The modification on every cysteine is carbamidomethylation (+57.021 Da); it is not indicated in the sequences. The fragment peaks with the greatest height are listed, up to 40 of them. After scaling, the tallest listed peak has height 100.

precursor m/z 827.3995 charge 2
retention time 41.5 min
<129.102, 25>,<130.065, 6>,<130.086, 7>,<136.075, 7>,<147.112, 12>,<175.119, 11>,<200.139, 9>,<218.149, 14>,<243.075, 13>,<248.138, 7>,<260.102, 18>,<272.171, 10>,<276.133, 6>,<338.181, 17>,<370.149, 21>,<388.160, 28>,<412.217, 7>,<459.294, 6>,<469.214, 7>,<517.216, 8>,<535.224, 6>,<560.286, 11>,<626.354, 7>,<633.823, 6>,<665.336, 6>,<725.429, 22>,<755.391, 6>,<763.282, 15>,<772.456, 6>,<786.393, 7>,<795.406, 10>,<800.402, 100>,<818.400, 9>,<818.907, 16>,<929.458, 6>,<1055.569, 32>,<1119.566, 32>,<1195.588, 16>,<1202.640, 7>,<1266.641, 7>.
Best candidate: GW(ox)QFPADKTIEM(ox)AK - 35%; else another sequence or form - 65%
What each peak is: y1-H2O (129.102), y1-NH3 (130.086), y1 (147.112), y2-H2O (200.139), y2 (218.149), b2 (260.102), b3-H2O (370.149), b3 (388.160), internal-PADK (412.217), b4-H2O (517.216), b4 (535.224), y10 2+ (560.286), y11 2+ (633.823), y7-CH4SO (772.456), y10-CH4SO (1055.569), y10 (1119.566), y11-CH4SO (1202.640), y11 (1266.641)

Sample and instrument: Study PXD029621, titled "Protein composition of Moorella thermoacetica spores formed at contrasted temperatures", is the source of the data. The material is from Moorella thermoacetica ATCC 39073. Spores lysed by bead beating, proteins given a short SDS-PAGE migration and in-gel trypsin digestion; nanoLC C18 75-min gradient on a Q Exactive Plus, data-dependent HCD, label-free spectral counting. The sample: strain: ATCC 39073; material: spores; treatment: sporulation at 55 °C; medium: meat liver agar; extract: total spore protein extract. The proteins underwent trypsin digestion. Instrument: Exactive Plus; fragmentation: HCD.